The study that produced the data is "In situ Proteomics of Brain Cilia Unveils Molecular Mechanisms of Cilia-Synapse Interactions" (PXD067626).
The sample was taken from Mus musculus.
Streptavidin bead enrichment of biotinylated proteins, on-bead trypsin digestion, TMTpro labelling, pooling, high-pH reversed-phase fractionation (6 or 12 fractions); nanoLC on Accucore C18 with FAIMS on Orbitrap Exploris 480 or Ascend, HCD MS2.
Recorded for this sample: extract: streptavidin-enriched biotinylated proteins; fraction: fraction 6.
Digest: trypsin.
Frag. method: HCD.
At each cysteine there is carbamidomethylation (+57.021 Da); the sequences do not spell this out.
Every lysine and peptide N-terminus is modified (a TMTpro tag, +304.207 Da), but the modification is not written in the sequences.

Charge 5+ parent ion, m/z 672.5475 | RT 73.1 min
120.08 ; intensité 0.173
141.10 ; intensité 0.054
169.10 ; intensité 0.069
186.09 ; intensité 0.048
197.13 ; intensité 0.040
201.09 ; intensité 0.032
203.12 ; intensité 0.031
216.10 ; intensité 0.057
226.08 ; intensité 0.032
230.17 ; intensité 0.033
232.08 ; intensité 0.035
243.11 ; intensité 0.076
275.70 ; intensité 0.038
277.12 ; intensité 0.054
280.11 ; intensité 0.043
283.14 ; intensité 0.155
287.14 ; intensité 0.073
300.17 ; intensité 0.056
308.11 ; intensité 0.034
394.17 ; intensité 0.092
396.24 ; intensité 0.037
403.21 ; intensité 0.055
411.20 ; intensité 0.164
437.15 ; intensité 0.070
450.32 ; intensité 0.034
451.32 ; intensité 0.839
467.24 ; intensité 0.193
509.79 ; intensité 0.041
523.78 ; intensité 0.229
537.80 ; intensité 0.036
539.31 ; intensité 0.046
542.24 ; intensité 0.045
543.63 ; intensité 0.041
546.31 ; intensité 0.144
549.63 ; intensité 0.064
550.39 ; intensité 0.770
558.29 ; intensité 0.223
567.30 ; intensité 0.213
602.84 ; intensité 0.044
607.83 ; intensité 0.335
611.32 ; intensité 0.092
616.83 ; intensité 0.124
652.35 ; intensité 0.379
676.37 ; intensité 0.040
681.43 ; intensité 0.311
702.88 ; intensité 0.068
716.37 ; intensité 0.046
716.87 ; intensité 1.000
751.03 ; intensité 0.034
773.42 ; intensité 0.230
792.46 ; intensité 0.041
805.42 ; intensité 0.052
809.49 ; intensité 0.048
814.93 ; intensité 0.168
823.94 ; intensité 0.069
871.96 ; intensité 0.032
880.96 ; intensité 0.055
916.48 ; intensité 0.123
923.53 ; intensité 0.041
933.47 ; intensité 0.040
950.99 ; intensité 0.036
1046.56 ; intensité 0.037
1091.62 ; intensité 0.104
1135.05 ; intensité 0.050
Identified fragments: 451.32 = y1 | 550.39 = y2 | 275.70 = y2 2+ | 681.43 = y3 | 809.49 = y4 | 923.53 = y5 | 1091.62 = y7 | 546.31 = y7 2+ | 539.31 = b2 | 676.37 = b3 | 805.42 = b4 | 403.21 = b4 2+ | 933.47 = b5 | 467.24 = b5 2+ | 1046.56 = b6 | 523.78 = b6 2+ | 567.30 = b7 2+ | 616.83 = b8 2+ | 652.35 = b9 2+ | 716.87 = b10 2+ | 773.42 = b11 2+ | 823.94 = b12 2+ | 880.96 = b13 2+ | 916.48 = b14 2+ | 792.46 = y4-NH3 | 537.80 = y7-NH3 2+ | 558.29 = b7-H2O 2+ | 607.83 = b8-H2O 2+ | 814.93 = b12-H2O 2+ | 871.96 = b13-H2O 2+ | 141.10 = int PA-CO | 169.10 = int PA | 186.09 = int NA | 201.09 = int AE | 216.10 = int TN | 232.08 = int AC | 243.11 = int NQ | 277.12 = int FE | 280.11 = int CF-CO | 283.14 = int PAN | 287.14 = int TNA | 308.11 = int CF | 411.20 = int PANQ | 437.15 = int CFE | 542.24 = int PANQM | 120.08 = imm. F
Peptide: AYHEQLSVAEITNACFEPANQMVK
Confidence in the match: near certain
Mods: only the fixed ones
Monoisotopic mass: 3357.6983 Da
Precursor error: +0.8 ppm
Bonds covered: 19 of 23